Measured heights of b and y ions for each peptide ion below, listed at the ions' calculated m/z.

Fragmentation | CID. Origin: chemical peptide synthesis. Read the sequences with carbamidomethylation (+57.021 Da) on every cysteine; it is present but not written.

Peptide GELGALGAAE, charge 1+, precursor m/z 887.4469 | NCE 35
300.155	34	b3
357.177	23	b4
428.214	69	b5
460.240	138	y5
531.277	34	y6
541.298	287	b6
588.299	138	y7
598.320	253	b7
669.357	700	b8
701.383	161	y8
740.394	999	b9

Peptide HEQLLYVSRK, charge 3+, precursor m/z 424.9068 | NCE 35
147.113	20	y1
245.161	140	y4^2+
254.629	30	b4^2+
267.109	40	b2
303.214	40	y2
311.171	100	b5^2+
326.692	529	y5^2+
383.235	120	y6^2+
390.246	529	y3
392.703	70	b6^2+
395.167	150	b3
439.777	10	y7^2+
489.314	729	y4
503.806	80	y8^2+
508.251	999	b4
563.804	160	b9^2+
568.327	210	y9^2+
621.336	809	b5
652.378	989	y5
765.462	30	y6
784.399	210	b6

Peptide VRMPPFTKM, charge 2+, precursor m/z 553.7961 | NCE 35
242.639	20	b4^2+
256.177	100	b2
278.153	150	y2
291.165	10	b5^2+
312.165	10	y5^2+
360.691	20	y6^2+
364.699	50	b6^2+
379.201	110	y3
387.217	140	b3
415.223	150	b7^2+
426.211	30	y7^2+
479.271	230	b8^2+
484.270	40	b4
504.262	40	y8^2+
526.269	240	y4
581.323	20	b5
623.322	30	y5
720.375	100	y6
728.391	599	b6
829.439	999	b7
851.415	90	y7
957.534	100	b8

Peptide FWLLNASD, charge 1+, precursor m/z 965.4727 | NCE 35
334.155	110	b2
406.157	70	y4
447.239	180	b3
519.241	150	y5
560.323	160	b4
632.325	430	y6
674.366	260	b5
745.403	999	b6
818.404	50	y7
832.435	430	b7

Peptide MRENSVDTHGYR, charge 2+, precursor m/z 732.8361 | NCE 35
288.149	30	b2
395.204	40	y3
417.191	20	b3
531.234	20	b4
532.263	60	y4
535.738	20	b9^2+
564.249	60	b10^2+
589.265	40	y10^2+
618.266	20	b5
633.310	999	y5
645.780	40	b11^2+
667.316	20	y11^2+
717.335	70	b6
748.337	50	y6
832.362	949	b7
847.406	30	y7
933.409	40	b8
934.438	50	y8
1048.481	50	y9
1070.468	40	b9
1177.523	70	y10
1290.553	60	b11

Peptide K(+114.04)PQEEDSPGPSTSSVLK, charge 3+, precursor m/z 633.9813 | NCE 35
260.197	20	y2
340.198	40	b2
409.735	330	y8^2+
421.188	10	b6^2+
438.245	20	y9^2+
446.297	20	y4
464.704	80	b7^2+
468.257	40	b3
486.772	999	y10^2+
513.230	140	b8^2+
530.288	200	y11^2+
533.329	160	y5
541.741	290	b9^2+
590.267	40	b10^2+
597.299	40	b4
684.307	10	b12^2+
716.844	20	y14^2+
721.409	50	y7
726.342	30	b5
727.823	20	b13^2+
780.873	60	y15^2+
818.462	230	y8
820.874	50	b15^2+
829.399	20	y16^2+
841.369	80	b6
875.483	180	y9
877.416	50	b16^2+
928.401	470	b7
972.536	140	y10
1082.475	80	b9